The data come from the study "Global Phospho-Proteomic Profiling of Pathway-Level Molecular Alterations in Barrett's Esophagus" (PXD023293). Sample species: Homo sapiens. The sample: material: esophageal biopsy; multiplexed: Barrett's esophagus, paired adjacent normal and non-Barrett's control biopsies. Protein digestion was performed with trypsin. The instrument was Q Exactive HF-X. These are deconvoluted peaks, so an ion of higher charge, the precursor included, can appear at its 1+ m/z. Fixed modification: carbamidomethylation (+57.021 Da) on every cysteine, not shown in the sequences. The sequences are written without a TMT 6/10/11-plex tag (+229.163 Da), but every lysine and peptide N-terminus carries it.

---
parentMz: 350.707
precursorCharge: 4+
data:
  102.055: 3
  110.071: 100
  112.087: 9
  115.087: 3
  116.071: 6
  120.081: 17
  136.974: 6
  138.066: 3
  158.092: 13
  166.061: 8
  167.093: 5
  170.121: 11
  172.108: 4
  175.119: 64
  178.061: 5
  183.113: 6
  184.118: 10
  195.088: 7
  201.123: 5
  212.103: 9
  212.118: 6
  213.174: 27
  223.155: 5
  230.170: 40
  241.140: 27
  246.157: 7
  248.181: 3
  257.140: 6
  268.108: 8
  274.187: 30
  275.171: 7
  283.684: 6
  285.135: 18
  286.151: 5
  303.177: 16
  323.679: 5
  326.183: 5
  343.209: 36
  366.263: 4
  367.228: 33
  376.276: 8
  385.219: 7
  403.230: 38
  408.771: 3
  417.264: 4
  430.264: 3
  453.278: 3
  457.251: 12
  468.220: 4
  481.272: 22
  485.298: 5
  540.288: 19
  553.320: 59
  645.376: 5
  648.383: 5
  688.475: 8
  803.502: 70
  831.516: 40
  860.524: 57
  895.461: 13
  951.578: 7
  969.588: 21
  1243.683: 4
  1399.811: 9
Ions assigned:
102.055: immonium E
110.071: immonium H
112.087: immonium R-NH3
158.092: y1-NH3
167.093: int(GH-CO)
175.119: y1
195.088: int(GH)
230.170: tag ion
274.187: y2
385.219: y3-H2O
403.230: y3
540.288: y4
688.475: b2
803.502: b3
860.524: b4
1399.811: p
Possible sequences:
1) TKDGHEVR	firm, 99%
Formula: C54[13C]8H104N16[15N]2O18
Theoretical neutral mass: 1398.7985 Da
Matched intensity: 47%
Backbone bonds with an ion: 6 of 7
Order not shown by the fragments: T1-K2